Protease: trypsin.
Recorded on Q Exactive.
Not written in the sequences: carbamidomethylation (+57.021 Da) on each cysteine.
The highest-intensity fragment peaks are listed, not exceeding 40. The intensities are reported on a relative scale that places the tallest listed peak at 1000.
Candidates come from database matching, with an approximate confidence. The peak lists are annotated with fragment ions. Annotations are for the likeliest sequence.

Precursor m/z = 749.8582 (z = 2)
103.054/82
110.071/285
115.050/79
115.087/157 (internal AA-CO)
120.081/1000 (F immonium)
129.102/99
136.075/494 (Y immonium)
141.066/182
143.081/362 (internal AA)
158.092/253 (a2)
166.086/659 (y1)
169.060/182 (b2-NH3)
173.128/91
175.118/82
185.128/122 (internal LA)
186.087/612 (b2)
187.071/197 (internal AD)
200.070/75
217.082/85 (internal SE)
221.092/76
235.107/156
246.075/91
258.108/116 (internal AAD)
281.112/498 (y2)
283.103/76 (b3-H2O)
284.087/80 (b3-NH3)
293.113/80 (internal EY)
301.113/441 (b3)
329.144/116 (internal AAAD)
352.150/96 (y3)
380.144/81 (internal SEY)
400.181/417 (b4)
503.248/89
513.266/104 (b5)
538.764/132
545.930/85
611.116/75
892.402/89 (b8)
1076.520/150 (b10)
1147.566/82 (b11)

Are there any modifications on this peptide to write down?
No, nothing to report.

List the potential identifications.
  NADVISEYLAAADF (prob. 99%)

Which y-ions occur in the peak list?
y1, y2 and y3.

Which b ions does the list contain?
b2, b3, b4, b5, b8, b10 and b11.

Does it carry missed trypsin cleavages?
No site was missed.